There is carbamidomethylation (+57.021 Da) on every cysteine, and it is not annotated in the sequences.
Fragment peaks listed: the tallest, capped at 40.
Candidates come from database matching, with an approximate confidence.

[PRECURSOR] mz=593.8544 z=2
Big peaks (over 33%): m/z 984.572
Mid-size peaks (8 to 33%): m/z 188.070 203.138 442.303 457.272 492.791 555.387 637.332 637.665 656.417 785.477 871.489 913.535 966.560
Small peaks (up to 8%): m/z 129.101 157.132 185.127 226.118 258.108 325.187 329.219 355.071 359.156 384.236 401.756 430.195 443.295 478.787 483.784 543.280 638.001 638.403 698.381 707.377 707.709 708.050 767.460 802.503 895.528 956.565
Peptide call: KSILLTEQALA, probability 99%
Modifications: none; Calculated monoisotopic mass: 1185.6969 Da; Error: -2.2 ppm; Backbone bonds with an ion: 6 of 10; From protein: Extracellular glycoprotein lacritin (LACRT, Q9GZZ8); Species: Homo sapiens; Observed mass: 1185.694 Da; Residues whose order the peaks leave open: K1-I3, T6-E7, L10-A11
Peak annotations: b9 = 984.572, b8 = 913.535, y2 = 203.138, b5 = 555.387, b9(2+) = 492.791, b7 = 785.477, b4 = 442.303, b9-18 = 966.560, b8(2+) = 457.272, internal TEQ = 359.156, internal TEQA = 430.195, b7-18(2+) = 384.236, y2-18 = 185.127, b9-18(2+) = 483.784, b3 = 329.219, b7-18 = 767.460, internal EQ = 258.108, b8-18 = 895.528

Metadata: Taxonomy: Homo sapiens. The peptides were measured without protease digestion. Measured on Orbitrap Eclipse (HCD).